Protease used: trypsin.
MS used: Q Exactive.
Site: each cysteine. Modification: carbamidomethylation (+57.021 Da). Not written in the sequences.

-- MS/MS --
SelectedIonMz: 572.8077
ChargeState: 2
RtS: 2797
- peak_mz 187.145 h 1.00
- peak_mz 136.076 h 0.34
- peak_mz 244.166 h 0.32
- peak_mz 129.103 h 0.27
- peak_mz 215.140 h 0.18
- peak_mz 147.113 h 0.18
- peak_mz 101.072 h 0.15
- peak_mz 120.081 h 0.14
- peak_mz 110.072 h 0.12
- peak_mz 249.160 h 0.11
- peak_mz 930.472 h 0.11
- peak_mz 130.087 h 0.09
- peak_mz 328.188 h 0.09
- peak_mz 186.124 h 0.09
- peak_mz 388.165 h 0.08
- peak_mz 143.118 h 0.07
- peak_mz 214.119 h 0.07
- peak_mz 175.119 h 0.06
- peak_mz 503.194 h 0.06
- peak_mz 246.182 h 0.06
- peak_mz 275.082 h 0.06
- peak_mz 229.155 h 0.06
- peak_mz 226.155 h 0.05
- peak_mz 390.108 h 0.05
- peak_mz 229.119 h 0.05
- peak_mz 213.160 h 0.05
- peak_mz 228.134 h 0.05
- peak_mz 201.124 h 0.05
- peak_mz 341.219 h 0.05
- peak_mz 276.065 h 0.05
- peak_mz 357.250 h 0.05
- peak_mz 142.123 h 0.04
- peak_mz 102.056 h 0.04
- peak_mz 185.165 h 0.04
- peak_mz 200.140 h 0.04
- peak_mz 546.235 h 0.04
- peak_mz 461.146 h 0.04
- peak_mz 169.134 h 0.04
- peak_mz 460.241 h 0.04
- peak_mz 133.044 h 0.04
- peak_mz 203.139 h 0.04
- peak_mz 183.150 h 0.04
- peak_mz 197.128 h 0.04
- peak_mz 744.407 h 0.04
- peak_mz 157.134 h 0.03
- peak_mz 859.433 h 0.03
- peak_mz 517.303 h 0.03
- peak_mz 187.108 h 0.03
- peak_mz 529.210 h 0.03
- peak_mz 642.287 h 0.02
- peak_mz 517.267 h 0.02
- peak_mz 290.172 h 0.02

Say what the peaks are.
y1 +K = 147.113, y2 +P = 244.166, y3 +L = 357.250, y6 +CNL = 744.407, y7 +D = 859.433, y8 +A = 930.472, b2 +TL = 215.140, y1-H2O = 129.103, y1-NH3 = 130.087, y2-H2O = 226.155, b2-H2O = 197.128, a2 = 187.145, internal NL-CO = 200.140, internal NL = 228.134, internal CN = 275.082, internal DC = 276.065, internal NLL = 341.219, internal CNL = 388.165, internal DCN = 390.108, internal ADCN = 461.146, internal DCNL = 503.194, C(cam) immonium = 133.044

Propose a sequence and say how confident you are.
TLADCNLLPK
Chance of being right: 0.99
Close rivals: n/a

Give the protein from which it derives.
Chloride intracellular channel protein (CLIC6, A0A3Q2HB26), residues 585 to 594 (other genes whose proteins hold it: 3).

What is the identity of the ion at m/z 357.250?
The annotation at m/z 357.250 is y3, which stands for the last 3 residues (LPK), charge 1+.

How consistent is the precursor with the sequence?
Calculated m/z: 572.8052; error: +4.4 ppm.

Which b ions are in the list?
b2.